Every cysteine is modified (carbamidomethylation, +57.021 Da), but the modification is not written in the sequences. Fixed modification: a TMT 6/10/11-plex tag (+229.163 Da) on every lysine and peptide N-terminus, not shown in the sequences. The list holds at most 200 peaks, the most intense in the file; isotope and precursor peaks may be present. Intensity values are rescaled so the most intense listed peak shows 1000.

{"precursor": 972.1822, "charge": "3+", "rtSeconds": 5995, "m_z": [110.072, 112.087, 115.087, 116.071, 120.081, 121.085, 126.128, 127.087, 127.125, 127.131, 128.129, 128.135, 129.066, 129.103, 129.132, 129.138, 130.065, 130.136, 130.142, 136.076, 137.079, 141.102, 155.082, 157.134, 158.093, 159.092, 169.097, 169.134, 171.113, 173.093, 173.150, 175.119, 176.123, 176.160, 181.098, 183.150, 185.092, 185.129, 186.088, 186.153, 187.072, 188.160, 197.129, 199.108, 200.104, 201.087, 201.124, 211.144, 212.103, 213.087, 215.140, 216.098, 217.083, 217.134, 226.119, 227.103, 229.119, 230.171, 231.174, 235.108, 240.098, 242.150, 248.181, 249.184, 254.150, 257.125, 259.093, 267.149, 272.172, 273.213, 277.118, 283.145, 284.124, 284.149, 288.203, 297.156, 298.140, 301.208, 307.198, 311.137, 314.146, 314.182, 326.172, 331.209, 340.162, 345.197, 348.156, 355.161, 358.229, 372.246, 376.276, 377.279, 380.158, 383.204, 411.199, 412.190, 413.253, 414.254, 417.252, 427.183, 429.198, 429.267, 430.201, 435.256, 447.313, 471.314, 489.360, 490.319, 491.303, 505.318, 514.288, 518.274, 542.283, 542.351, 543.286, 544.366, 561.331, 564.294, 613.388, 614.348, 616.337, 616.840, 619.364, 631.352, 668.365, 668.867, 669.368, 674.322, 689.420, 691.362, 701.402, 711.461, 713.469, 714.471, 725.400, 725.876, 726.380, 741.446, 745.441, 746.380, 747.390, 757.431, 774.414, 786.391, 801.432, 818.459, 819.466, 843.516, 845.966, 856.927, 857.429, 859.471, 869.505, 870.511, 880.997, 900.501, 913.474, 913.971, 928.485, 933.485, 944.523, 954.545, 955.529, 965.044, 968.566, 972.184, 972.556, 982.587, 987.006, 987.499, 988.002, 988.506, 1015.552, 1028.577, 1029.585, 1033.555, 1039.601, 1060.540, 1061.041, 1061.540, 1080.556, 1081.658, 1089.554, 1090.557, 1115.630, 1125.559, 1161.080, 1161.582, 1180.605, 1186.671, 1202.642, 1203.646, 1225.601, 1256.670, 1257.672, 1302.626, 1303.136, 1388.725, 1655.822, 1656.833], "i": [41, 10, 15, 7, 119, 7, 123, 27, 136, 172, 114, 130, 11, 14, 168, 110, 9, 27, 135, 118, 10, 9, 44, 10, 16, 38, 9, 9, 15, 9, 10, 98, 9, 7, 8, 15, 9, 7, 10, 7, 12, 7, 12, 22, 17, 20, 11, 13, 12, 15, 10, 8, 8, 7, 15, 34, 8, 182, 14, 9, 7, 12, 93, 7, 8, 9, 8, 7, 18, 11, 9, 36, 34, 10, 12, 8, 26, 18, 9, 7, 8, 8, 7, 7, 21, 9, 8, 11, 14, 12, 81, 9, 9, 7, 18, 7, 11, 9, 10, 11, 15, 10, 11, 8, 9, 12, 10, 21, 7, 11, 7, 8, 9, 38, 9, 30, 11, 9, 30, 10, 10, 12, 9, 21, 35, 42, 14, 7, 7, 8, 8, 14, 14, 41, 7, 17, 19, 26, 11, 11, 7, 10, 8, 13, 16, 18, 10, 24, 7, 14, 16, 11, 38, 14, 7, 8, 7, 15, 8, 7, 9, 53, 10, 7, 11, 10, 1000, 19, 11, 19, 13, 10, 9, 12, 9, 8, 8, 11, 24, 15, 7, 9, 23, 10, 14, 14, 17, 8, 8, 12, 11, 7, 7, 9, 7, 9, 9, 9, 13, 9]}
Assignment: QALAQQIVGSGEDWLTELDTNQLR - 99%
Modifications: only the fixed ones | Calculated mass: 2913.5035 Da | Error: +7.3 ppm | Cleavages seen: 16 of 23 | Residues whose order the peaks leave open: G9-D13, T16-E17, T20-Q22
Peak annotations: 230.171 (intact tag); 127.131 (tag reporter); 129.132 (tag reporter); 127.125 (tag reporter); 130.142 (tag reporter); 128.135 (tag reporter); 126.128 (tag reporter); 128.129 (tag reporter); 129.138 (tag reporter); 175.119 (y1); 542.351 (b3); 869.505 (b6); 159.092 (W immonium); 613.388 (b4); 130.136 (tag reporter); 741.446 (b5); 1089.554 (y9); 631.352 (y5); 982.587 (b7); 158.093 (y1-NH3); 231.174 (intact tag isotope); 358.229 (b1); 870.511 (b6 isotope); 288.203 (y2); 859.471 (y7); 1202.642 (y10); 746.380 (y6); 112.087 (R-NH3 immonium); 1090.557 (y9 isotope); 429.267 (b2); 1081.658 (b8); 176.123 (y1 isotope); 1388.725 (y11); 1203.646 (y10 isotope)

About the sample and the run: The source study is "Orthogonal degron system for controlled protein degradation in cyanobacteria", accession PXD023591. Organism(s): Synechococcus elongatus PCC 7942 = FACHB-805. The sample: strain: PCC 7942; method: TMT labelling, nanoLC-MS/MS Q Exactive HF-X, HCD DDA; mixed conditions: uninduced, 2 h induced, 4 h induced degron system (3 replicates each). The proteins were cleaved with trypsin.